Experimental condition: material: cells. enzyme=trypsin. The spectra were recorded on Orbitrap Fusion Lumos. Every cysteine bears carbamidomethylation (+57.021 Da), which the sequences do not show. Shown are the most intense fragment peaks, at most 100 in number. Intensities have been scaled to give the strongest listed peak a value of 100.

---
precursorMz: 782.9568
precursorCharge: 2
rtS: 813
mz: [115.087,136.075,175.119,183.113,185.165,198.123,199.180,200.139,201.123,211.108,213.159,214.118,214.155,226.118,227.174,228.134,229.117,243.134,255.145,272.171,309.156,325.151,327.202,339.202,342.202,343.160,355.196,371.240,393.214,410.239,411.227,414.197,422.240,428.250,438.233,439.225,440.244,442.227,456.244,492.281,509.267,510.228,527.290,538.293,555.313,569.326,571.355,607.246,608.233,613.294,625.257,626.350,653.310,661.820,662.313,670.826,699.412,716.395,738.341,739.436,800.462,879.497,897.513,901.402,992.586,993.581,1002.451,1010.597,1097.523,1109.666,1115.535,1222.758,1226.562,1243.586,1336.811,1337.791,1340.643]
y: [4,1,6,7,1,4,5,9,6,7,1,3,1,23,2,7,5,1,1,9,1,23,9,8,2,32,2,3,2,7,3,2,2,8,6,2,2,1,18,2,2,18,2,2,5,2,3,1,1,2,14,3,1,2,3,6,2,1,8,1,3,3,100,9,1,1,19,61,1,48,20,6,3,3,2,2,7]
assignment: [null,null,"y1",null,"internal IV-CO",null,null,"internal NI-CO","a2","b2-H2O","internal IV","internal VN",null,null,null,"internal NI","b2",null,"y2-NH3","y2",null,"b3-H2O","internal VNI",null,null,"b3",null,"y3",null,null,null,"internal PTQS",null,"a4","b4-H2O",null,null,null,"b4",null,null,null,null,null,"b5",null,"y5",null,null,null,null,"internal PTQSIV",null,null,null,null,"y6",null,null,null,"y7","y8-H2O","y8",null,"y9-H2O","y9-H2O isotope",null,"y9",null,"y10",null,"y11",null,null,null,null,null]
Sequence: EVNIVLPTQSIVPR (very strong, 99%)
Modifications: none
Calculated mass: 1563.8984 Da
Mass error: +0.4 ppm
Explained intensity: 65%
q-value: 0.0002
Precursor neutral mass: 1563.899 Da